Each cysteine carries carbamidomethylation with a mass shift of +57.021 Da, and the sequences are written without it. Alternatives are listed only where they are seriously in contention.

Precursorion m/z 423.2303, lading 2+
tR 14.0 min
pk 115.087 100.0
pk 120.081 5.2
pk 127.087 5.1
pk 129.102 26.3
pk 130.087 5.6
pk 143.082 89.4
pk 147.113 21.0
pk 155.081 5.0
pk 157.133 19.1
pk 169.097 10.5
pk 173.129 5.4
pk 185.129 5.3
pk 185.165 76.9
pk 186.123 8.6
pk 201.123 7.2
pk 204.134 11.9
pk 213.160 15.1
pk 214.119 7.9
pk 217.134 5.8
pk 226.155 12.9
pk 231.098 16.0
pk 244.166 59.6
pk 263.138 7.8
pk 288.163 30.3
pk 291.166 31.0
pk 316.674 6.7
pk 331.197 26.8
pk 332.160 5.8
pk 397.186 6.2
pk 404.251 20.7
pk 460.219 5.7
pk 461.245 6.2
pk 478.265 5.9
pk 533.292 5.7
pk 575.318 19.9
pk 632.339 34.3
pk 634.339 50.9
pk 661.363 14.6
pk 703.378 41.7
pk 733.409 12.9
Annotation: 147.11 [y1 +K]; 244.17 [y2 +P]; 331.20 [y3 +S]; 478.27 [y4 +F]; 575.32 [y5 +P]; 288.16 [y5 2+]; 632.34 [y6 +G]; 316.67 [y6 2+]; 703.38 [y7 +A]; 143.08 [b2 +AA]; 214.12 [b3 +A]; 129.10 [y1-H2O]; 130.09 [y1-NH3]; 226.16 [y2-H2O]; 115.09 [a2]; 186.12 [a3]; 127.09 [int. GP-CO]; 155.08 [int. GP]; 332.16 [int. PFS]; 120.08 [imm F]
Sequence: AAAGPFSPK [0.99]
Monoisotopic mass: 844.4443 Da; Error: +2.1 ppm; Bonds covered: 7 of 8; Cleavage: one end was not made by the enzyme; Stretches of unproven order: none

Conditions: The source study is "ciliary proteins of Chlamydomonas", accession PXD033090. The sample originates from Chlamydomonas reinhardtii. The peptides come from proteins digested with trypsin. Tandem mass spectra were obtained on Q Exactive HF by means of HCD fragmentation.